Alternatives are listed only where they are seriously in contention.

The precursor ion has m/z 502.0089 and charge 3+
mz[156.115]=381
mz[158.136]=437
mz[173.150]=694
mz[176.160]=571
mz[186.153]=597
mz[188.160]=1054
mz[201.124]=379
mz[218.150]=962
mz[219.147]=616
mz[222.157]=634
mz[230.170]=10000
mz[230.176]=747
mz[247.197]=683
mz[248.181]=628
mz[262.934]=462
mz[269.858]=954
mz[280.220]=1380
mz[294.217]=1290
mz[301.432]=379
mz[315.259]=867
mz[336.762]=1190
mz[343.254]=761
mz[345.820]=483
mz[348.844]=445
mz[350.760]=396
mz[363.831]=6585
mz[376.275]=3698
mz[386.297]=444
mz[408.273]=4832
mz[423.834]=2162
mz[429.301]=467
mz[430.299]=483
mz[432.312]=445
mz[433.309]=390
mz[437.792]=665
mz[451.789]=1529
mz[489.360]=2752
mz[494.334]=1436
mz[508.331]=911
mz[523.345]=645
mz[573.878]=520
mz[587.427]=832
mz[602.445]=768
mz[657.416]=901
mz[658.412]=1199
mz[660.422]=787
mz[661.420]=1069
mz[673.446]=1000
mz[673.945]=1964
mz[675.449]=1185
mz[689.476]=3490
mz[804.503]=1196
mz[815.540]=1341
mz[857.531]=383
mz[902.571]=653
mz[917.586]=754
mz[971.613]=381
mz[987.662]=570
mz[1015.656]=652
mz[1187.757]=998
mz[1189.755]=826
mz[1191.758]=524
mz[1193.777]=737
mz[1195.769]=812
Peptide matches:
1. (+229.16)-K(+229.16)LDSLLK(+229.16) [toss-up]
2. (+229.16)-K(+229.16)IDSLLK(+229.16) [long shot]
3. (+229.16)-K(+229.16)LDSLIK(+229.16) [long shot]
These differ only by I and L, which have the same mass.
Neutral mass: 1503.005 Da
Matched peaks for the first candidate:
mz[156.115]=381 = n/a
mz[158.136]=437 = n/a
mz[173.150]=694 = n/a
mz[176.160]=571 = n/a
mz[186.153]=597 = n/a
mz[188.160]=1054 = n/a
mz[201.124]=379 = n/a
mz[218.150]=962 = n/a
mz[219.147]=616 = n/a
mz[222.157]=634 = n/a
mz[230.170]=10000 = tag ion
mz[230.176]=747 = n/a
mz[247.197]=683 = n/a
mz[248.181]=628 = n/a
mz[262.934]=462 = n/a
mz[269.858]=954 = n/a
mz[280.220]=1380 = n/a
mz[294.217]=1290 = b1++
mz[301.432]=379 = n/a
mz[315.259]=867 = n/a
mz[336.762]=1190 = n/a
mz[343.254]=761 = n/a
mz[345.820]=483 = n/a
mz[348.844]=445 = n/a
mz[350.760]=396 = b2++
mz[363.831]=6585 = n/a
mz[376.275]=3698 = y1+
mz[386.297]=444 = n/a
mz[408.273]=4832 = b3++
mz[423.834]=2162 = n/a
mz[429.301]=467 = n/a
mz[430.299]=483 = n/a
mz[432.312]=445 = n/a
mz[433.309]=390 = n/a
mz[437.792]=665 = n/a
mz[451.789]=1529 = b4++
mz[489.360]=2752 = y2+
mz[494.334]=1436 = n/a
mz[508.331]=911 = b5++
mz[523.345]=645 = n/a
mz[573.878]=520 = n/a
mz[587.427]=832 = b1+
mz[602.445]=768 = y3+
mz[657.416]=901 = n/a
mz[658.412]=1199 = n/a
mz[660.422]=787 = n/a
mz[661.420]=1069 = n/a
mz[673.446]=1000 = n/a
mz[673.945]=1964 = n/a
mz[675.449]=1185 = n/a
mz[689.476]=3490 = y4+
mz[804.503]=1196 = y5+
mz[815.540]=1341 = b3+
mz[857.531]=383 = n/a
mz[902.571]=653 = b4+
mz[917.586]=754 = y6+
mz[971.613]=381 = n/a
mz[987.662]=570 = a5+
mz[1015.656]=652 = b5+
mz[1187.757]=998 = n/a
mz[1189.755]=826 = n/a
mz[1191.758]=524 = n/a
mz[1193.777]=737 = n/a
mz[1195.769]=812 = n/a

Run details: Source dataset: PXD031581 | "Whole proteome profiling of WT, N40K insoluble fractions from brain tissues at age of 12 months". The sample originates from Mus musculus. Experimental condition: run type: fraction series; material: hippocampus; time: 12 months of age; extract: RIPA-insoluble fraction (8 M urea, 2% SDS); tmt mix: wild type and N40K transgenic; fraction: 32. Protease: trypsin. Data were collected with HCD fragmentation on Q Exactive HF.